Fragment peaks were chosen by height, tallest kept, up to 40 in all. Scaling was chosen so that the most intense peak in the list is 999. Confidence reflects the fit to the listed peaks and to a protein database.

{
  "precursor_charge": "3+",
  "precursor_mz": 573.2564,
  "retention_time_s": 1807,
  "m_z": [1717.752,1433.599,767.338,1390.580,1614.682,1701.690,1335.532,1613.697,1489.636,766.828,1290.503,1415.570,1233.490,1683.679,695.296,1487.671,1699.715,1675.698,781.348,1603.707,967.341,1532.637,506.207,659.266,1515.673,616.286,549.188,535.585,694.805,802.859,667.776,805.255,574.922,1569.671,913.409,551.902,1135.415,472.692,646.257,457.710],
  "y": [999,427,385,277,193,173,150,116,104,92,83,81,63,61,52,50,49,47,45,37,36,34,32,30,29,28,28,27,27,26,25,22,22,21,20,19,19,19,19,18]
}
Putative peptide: unidentified

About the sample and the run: Sample: Periconia digitata. Mycelium ground in liquid nitrogen, sequential Tris/NaCl/urea/guanidine extraction, reduction, alkylation, trypsin digestion, C18 cleanup; nanoUHPLC timsTOF Pro PASEF DDA, Aurora C18 column, 57 min gradient. The sample: strain: Y3 (CNCM I-4278); material: mycelium. Proteins were cut into peptides with trypsin. Instrument = timsTOF Pro.